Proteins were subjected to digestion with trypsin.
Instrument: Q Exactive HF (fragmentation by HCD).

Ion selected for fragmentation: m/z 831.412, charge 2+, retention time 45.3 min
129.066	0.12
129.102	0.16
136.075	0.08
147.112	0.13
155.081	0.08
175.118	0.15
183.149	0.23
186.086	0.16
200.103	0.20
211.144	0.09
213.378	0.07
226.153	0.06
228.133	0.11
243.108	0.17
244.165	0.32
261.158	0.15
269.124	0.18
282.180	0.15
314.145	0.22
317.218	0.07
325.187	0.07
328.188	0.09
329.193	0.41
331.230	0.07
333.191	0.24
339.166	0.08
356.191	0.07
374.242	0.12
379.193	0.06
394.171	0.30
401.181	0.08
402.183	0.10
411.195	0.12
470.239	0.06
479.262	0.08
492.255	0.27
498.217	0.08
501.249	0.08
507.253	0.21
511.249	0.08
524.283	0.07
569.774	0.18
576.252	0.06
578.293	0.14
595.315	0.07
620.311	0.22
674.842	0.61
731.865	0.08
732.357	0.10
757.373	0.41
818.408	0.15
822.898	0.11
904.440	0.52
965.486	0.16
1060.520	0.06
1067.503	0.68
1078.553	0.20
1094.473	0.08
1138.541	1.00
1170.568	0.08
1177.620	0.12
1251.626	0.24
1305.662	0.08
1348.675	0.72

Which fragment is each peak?
y1 +R 175.118
y3 +PG 329.193
y4 +Y 492.255
y5 +Q 620.311
y6 +H 757.373
y7 +F 904.440
y8 +Y 1067.503
y9 +A 1138.541
y9 2+ 569.774
y10 +I 1251.626
y11 +P 1348.675
y11 2+ 674.842
y12 2+ +N 731.865
b2 +AG 129.066
b3 +A 200.103
b4 +N 314.145
b5 +P 411.195
b6 +I 524.283
b7 +A 595.315
b11 1170.568
b5-NH3 394.171
b6-NH3 507.253
b7-NH3 578.293
parent-NH3 2+ 822.898
PG internal 155.081
PI-CO internal 183.149
AN internal 186.086
PI internal 211.144
GAN internal 243.108
PIA internal 282.180
NPI internal 325.187
YFHQ internal 576.252
imm. Y 136.075

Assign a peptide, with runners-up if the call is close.
AGANPIAYFHQYPGR (confidence 99%)